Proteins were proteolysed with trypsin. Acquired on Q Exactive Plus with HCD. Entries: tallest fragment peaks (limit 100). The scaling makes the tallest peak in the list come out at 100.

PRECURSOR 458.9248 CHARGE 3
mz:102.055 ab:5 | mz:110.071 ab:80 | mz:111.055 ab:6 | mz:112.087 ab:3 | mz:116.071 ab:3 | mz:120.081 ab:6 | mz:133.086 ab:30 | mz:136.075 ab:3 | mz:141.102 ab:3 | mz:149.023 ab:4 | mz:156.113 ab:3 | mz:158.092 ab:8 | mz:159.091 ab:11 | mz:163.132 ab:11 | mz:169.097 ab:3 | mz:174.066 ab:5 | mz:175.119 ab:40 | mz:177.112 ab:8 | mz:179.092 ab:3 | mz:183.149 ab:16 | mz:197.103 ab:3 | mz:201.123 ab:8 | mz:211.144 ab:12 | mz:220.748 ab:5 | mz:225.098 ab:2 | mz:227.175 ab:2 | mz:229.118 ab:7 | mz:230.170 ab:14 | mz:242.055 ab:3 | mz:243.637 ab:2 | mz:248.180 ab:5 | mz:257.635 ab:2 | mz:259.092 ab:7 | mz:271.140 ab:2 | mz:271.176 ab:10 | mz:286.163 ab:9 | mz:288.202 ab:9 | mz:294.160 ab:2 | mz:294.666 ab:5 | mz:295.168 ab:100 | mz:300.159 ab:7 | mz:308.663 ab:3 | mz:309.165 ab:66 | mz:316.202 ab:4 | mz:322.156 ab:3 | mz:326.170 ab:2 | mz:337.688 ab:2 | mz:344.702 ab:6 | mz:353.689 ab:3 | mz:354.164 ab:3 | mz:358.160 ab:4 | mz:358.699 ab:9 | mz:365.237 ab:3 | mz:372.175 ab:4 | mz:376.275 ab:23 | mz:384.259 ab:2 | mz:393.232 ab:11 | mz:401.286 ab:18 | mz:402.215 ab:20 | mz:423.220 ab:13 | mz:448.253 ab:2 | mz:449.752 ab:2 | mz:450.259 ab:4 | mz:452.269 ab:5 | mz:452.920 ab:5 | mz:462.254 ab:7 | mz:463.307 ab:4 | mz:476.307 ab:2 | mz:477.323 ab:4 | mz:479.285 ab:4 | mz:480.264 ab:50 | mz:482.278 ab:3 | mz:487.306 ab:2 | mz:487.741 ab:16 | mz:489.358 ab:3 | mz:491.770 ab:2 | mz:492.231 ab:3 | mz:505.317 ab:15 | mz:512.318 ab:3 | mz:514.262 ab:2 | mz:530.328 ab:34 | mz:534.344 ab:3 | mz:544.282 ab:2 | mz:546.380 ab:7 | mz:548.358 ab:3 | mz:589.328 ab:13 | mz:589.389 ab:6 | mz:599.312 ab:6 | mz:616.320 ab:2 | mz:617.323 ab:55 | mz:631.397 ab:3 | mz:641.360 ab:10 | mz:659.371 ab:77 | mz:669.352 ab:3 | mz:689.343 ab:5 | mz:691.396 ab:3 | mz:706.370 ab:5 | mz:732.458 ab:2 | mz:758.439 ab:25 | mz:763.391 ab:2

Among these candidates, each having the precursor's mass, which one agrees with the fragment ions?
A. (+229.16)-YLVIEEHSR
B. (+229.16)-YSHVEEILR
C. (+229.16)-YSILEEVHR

B, sequence (+229.16)-YSHVEEILR.

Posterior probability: 0.99
Annotated peaks: [(110.071, "immonium H"), (659.371, "y5"), (309.165, "b3^2+"), (617.323, "b3"), (480.264, "b2"), (175.119, "y1"), (530.328, "y4"), (758.439, "y6"), (401.286, "y3"), (487.741, "b6^2+"), (230.170, "whole tag"), (589.328, "a3"), (423.220, "b5^2+"), (393.232, "b1"), (271.176, "y2-NH3"), (641.360, "y5-H2O"), (358.699, "b4^2+"), (288.202, "y2"), (158.092, "y1-NH3"), (201.123, "VE-CO internal"), (462.254, "b2-H2O"), (300.159, "b3-H2O^2+"), (229.118, "VE internal"), (259.092, "EE internal"), (599.312, "b3-H2O"), (452.269, "a2"), (102.055, "immonium E"), (452.920, "parent-H2O^3+"), (372.175, "EEI internal"), (358.160, "VEE internal"), (365.237, "a1"), (512.318, "y4-H2O"), (112.087, "immonium R-NH3"), (136.075, "immonium Y"), (354.164, "EEI-H2O internal"), (197.103, "SH-CO internal"), (384.259, "y3-NH3"), (544.282, "b7^2+"), (491.770, "y8^2+"), (225.098, "SH internal"), (448.253, "y7^2+"), (227.175, "IL internal")]